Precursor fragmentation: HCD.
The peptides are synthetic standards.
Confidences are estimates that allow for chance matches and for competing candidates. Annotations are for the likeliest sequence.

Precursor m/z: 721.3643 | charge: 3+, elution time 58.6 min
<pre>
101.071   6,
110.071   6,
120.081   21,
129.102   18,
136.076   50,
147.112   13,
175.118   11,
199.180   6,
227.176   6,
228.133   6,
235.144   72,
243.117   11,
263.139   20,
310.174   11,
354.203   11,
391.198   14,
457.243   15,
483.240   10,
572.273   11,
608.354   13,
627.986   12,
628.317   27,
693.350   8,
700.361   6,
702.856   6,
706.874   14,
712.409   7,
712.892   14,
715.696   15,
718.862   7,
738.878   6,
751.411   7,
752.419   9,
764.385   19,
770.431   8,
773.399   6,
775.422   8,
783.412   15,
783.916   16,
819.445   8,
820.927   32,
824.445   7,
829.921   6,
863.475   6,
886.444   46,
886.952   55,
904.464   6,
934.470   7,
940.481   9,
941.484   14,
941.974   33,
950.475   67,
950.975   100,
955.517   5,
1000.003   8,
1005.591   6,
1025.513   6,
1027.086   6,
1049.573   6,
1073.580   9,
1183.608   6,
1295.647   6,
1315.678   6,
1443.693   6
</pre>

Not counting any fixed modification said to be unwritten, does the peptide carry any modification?
None.

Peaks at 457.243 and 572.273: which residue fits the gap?
They sit 115.030 apart, and that matches aspartate (D) (residue mass 115.027).

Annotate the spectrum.
147.112 y1 +K, 310.174 y2 +Y, 457.243 y3 +F, 572.273 y4 +D, 706.874 y11 2+, 764.385 y12 2+ +D, 820.927 y13 2+ +L, 886.444 y14 2+ +M, 950.475 y15 2+ +Q, 1000.003 y16 2+ +V, 263.139 b2 +YV, 391.198 b3 +Q, 129.102 y1-H2O, 941.974 y15-NH3 2+, 235.144 a2, 715.696 precursor-NH3 3+, 228.133 internal-VQ, 101.071 Imm-Q, 120.081 Imm-F, 136.076 Imm-Y, 886.952 y14 2+ isotope, 950.975 y15 2+ isotope

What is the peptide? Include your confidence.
{"YVQMLDQIARQMIDFYK": 0.99}